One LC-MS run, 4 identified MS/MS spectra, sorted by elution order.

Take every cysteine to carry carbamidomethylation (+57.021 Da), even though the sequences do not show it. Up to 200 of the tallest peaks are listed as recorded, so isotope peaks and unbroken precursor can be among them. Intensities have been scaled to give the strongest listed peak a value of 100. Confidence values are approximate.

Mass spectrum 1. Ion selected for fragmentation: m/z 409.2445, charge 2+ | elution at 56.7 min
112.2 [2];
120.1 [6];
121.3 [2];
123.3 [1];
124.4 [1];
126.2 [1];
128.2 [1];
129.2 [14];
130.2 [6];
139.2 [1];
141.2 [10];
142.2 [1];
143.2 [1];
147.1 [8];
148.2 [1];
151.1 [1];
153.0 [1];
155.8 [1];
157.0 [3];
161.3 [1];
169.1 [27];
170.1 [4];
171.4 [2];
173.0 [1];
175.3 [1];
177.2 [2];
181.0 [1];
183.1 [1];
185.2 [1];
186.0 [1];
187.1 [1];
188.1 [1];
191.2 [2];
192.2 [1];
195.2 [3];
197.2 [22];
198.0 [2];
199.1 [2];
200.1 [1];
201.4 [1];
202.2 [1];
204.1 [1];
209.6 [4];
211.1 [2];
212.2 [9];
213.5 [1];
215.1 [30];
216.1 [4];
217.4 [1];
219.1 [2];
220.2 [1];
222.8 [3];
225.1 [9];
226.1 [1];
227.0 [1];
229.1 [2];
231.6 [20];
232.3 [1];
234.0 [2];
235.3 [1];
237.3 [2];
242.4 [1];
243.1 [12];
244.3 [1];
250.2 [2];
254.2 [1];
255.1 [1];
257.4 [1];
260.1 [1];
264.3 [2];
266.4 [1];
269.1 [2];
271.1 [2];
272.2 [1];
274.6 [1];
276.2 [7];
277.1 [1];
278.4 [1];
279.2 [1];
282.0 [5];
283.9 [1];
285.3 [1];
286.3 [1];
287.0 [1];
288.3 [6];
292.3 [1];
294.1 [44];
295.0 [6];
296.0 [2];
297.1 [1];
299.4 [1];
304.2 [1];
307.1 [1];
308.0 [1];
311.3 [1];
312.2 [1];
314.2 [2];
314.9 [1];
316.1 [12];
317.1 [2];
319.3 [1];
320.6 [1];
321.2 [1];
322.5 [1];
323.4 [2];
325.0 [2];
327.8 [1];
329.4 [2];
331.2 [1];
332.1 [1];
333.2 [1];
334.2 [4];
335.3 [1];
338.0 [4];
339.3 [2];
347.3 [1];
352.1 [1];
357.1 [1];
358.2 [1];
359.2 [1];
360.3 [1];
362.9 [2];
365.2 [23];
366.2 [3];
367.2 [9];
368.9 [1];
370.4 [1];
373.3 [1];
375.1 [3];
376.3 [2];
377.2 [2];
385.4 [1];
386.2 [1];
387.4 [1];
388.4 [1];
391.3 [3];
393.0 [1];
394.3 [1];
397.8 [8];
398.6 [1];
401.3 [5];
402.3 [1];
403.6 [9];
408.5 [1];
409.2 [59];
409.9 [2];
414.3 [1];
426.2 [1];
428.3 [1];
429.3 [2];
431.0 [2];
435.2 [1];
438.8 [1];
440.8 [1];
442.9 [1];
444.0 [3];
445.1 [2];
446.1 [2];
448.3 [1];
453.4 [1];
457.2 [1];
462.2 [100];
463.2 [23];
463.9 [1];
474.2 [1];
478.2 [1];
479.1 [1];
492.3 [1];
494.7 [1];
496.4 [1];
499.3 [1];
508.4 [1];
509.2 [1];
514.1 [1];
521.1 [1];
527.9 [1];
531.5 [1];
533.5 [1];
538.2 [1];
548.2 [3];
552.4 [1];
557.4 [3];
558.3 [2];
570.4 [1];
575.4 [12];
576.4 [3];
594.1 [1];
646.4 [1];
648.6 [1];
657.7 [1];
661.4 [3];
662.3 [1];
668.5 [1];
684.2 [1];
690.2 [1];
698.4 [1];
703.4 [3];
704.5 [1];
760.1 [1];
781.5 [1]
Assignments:
147.1 → y1
294.1 → y2
365.2 → y3
462.2 → y4
231.6 → y4 2+
575.4 → y5
243.1 → b2
276.2 → y2-H2O
225.1 → b2-H2O
215.1 → a2
120.1 → imm(F)
366.2 → y3 isotope
463.2 → y4 isotope
576.4 → y5 isotope
Proposed sequence: ELLPAFK - 99%
Bonds covered: 5 of 6
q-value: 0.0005

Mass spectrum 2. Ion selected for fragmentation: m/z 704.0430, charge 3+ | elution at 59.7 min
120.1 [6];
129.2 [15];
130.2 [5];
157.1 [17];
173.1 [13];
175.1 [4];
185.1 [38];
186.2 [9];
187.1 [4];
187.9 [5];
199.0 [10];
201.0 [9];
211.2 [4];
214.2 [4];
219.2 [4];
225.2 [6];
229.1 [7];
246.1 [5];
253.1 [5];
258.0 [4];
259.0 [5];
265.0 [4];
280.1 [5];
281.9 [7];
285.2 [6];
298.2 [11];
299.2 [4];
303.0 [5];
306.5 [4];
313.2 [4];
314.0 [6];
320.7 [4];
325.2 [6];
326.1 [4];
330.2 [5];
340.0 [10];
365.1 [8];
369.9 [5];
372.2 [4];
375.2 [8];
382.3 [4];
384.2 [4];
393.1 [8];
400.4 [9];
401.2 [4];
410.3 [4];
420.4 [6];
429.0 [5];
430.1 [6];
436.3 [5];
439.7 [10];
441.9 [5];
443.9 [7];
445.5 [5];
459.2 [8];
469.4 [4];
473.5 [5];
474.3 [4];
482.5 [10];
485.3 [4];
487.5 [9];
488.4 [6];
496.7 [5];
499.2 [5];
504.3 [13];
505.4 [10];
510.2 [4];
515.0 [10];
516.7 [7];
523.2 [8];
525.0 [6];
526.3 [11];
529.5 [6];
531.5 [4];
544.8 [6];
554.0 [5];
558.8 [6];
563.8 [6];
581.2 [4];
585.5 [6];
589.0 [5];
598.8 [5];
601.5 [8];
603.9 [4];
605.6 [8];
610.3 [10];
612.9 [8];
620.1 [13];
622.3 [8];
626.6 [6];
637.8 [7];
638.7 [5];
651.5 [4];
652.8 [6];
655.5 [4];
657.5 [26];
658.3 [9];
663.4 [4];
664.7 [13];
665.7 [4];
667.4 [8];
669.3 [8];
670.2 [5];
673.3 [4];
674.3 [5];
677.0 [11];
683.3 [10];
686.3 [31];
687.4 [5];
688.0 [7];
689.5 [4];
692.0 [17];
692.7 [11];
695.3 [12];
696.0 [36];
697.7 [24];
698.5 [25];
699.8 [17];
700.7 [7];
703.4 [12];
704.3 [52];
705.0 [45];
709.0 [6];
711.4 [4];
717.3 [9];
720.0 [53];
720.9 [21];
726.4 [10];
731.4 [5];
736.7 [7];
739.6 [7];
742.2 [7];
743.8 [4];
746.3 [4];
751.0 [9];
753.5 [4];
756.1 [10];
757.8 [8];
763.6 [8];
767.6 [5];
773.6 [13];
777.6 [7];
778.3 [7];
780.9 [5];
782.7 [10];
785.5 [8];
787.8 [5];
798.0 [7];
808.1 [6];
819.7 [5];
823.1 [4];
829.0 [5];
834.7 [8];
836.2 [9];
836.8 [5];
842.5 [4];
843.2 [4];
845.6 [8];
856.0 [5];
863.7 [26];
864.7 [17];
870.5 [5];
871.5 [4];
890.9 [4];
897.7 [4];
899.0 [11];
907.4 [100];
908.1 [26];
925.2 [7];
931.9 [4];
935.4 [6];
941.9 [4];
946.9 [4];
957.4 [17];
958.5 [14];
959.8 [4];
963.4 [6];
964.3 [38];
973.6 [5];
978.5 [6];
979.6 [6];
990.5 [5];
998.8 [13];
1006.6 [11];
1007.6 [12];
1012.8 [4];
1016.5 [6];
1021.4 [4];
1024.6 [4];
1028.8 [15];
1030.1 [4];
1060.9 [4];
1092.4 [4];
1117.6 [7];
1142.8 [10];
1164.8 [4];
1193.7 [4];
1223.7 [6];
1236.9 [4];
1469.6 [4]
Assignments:
175.1 → y1
173.1 → y3 2+
473.5 → y4
657.5 → y6
957.4 → y9
1028.8 → y10
515.0 → y10 2+
720.0 → y14 2+
863.7 → y17 2+
907.4 → y18 2+
185.1 → b2
298.2 → b3
157.1 → a2 or y1-H2O
698.5 → p-H2O 3+
658.3 → y6 isotope
Proposed sequence: LAISGDDPSLLAGQDPSKVAR - 98%
Bonds covered: 10 of 20
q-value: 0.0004

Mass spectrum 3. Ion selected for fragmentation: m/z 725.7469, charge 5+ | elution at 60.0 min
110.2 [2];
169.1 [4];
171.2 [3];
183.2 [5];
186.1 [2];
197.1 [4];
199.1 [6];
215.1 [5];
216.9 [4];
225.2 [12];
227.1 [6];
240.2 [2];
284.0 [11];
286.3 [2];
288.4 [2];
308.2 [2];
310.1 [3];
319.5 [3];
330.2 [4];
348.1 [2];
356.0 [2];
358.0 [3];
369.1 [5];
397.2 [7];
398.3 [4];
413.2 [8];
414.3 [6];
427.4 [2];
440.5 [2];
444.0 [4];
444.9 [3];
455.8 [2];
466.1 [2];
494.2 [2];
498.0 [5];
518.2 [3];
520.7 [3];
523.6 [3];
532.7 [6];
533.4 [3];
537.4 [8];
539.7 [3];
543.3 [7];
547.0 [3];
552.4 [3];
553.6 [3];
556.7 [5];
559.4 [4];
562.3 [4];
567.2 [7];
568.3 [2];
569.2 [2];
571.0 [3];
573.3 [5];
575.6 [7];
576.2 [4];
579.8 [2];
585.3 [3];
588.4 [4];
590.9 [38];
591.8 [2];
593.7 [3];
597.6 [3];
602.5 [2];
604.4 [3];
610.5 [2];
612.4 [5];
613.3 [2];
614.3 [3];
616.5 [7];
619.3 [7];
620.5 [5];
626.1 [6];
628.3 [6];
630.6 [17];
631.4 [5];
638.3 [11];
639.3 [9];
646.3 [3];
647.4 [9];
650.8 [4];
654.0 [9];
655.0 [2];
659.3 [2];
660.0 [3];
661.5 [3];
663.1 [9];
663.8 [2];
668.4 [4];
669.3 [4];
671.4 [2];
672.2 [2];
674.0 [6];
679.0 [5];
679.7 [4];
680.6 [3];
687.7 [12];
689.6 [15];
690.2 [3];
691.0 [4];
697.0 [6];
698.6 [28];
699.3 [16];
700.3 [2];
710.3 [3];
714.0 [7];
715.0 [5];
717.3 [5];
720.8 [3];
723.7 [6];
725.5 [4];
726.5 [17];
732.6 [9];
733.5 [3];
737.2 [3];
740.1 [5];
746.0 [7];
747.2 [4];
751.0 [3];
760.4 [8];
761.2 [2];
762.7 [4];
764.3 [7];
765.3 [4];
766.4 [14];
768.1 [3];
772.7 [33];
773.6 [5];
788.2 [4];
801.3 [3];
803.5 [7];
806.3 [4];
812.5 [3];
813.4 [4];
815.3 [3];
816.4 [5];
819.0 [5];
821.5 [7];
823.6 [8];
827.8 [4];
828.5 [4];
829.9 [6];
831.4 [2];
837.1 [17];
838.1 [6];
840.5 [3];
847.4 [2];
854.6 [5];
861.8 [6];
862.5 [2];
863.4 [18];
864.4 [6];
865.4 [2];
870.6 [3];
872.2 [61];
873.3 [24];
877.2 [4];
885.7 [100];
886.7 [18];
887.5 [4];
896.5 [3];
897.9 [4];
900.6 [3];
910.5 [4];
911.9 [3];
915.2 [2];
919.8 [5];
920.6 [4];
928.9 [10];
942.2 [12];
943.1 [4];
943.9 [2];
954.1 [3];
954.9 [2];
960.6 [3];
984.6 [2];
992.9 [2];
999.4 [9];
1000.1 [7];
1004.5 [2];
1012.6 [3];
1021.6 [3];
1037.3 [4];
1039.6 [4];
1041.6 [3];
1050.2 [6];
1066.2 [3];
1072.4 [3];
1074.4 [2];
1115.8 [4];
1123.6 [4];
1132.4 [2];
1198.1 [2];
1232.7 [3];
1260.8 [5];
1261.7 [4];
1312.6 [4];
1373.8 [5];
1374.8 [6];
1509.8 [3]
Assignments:
619.3 → y5
732.6 → y6
960.6 → y8
1260.8 → y11
1373.8 → y12
687.7 → y12 2+
772.7 → y14 2+
837.1 → y15 2+
885.7 → y16 2+
942.2 → y17 2+
999.4 → y18 2+
225.2 → b2
413.2 → b4
284.0 → b6 2+
638.3 → b7
766.4 → b8
823.6 → b9
1123.6 → b12
590.9 → b13 2+
663.1 → b15 2+
698.6 → b16 2+
872.2 → b19 2+
654.0 → b15-H2O 2+
733.5 → y6 isotope
1261.7 → y11 isotope
Proposed sequence: HSMGPGAQGKGDGSGAMTDLPEGILGENEVLSNRDK - 99%
Bonds covered: 20 of 35
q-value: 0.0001

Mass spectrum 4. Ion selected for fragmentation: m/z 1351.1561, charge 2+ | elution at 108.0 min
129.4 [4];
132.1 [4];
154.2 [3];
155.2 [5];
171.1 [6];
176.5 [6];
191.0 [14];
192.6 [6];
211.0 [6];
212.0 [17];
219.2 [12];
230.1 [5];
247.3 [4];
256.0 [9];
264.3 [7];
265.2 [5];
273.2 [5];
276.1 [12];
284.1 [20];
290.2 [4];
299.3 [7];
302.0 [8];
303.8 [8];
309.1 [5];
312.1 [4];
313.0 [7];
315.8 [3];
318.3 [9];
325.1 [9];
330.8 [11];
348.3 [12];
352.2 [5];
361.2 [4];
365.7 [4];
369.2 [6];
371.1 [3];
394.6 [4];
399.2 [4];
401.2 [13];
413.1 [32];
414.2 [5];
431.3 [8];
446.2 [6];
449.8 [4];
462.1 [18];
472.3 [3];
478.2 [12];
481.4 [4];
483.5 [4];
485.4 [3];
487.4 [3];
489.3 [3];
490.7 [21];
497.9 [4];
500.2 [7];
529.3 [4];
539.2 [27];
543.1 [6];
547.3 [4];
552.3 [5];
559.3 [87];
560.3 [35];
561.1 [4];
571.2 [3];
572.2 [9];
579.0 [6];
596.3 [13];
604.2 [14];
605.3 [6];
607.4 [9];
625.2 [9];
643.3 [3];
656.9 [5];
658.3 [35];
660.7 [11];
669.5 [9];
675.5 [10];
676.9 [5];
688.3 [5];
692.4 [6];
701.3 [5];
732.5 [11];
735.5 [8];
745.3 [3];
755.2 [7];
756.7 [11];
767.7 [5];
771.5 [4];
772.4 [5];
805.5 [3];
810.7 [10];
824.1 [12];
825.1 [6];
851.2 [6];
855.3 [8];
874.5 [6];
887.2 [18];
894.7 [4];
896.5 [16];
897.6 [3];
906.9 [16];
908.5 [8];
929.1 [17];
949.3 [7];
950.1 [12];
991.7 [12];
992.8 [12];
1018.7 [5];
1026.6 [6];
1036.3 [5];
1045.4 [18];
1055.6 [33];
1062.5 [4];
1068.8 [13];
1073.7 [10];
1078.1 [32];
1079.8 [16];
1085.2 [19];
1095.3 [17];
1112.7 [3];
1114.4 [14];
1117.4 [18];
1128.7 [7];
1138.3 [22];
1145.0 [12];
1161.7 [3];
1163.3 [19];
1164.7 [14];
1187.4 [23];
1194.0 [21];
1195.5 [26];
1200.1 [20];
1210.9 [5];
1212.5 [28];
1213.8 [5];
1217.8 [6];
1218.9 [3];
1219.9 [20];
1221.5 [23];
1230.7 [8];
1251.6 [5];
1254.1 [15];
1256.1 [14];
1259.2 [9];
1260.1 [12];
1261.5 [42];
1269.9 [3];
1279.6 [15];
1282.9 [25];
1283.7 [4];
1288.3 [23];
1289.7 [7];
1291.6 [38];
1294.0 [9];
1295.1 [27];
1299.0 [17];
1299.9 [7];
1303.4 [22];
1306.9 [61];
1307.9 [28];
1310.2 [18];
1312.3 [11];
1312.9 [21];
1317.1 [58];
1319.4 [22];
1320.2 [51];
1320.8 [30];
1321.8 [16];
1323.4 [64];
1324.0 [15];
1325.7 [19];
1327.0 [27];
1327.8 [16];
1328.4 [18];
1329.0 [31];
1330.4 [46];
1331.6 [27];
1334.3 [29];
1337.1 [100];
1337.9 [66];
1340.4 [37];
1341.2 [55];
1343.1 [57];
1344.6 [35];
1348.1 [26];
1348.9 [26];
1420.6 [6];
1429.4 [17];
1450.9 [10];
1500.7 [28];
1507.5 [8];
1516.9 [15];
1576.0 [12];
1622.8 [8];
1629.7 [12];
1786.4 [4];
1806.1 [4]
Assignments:
276.1 → y2
462.1 → y3
559.3 → y4
658.3 → y5
771.5 → y6
1217.8 → y9
219.2 → b2
318.3 → b3
446.2 → b5
896.5 → b9
1195.5 → b12
371.1 → b4-H2O
1062.5 → b11-H2O
1629.7 → b16-H2O
191.0 → a2
290.2 → a3
361.2 → a4
489.3 → a6
604.2 → a7
1343.1 → p-NH3 2+
560.3 → y4 isotope
897.6 → b9 isotope
1218.9 → y9 isotope
Proposed sequence: AFVAGADYTIADMASYPWIVPWEK - 90%
Bonds covered: 11 of 23
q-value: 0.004

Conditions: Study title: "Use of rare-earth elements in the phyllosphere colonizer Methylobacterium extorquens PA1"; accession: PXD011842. The sample analysed here came from Methylorubrum extorquens PA1. Sample details: strain: PA1; material: bacterial cells; setting: in planta (Arabidopsis thaliana phyllosphere). The sample was digested using trypsin. Instrument: Orbitrap Fusion; fragmentation: HCD. The fragment scans are low resolution (about ±0.5 m/z).